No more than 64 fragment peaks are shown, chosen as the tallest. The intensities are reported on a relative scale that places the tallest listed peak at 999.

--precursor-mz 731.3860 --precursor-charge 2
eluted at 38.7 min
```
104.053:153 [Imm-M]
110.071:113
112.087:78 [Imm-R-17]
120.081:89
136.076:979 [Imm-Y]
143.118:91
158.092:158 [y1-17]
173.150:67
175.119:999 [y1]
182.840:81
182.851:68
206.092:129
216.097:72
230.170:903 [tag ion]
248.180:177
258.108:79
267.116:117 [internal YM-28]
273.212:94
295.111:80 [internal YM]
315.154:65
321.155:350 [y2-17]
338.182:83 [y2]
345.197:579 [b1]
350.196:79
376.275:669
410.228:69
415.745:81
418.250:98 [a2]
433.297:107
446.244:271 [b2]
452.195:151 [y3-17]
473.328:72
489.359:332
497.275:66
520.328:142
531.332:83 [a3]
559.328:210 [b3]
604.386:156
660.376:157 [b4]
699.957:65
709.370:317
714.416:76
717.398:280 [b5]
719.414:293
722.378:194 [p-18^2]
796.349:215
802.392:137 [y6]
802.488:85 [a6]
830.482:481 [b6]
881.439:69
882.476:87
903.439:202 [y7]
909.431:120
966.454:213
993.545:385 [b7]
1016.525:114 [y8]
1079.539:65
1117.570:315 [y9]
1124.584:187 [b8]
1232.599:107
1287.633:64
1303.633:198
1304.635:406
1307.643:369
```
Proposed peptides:
  (tmt)-DTITGLYMYR (very high, 99%)
Modifications: a TMT 6/10/11-plex tag on the N-terminus
Formula: C63[13C]4H105N14[15N]O19S
Calculated monoisotopic mass: 1460.7536 Da
Precursor error: +2.6 ppm
Cleavages seen: 9 of 9
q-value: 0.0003
Order taken from the database: none

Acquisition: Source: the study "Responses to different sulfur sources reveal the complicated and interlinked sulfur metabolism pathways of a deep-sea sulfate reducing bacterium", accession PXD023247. Sample origin: Oceanidesulfovibrio marinus. Sample conditions: run type: fraction series; strain: CS1; material: cells. The proteins had been digested by trypsin. Acquired on Q Exactive Plus with HCD.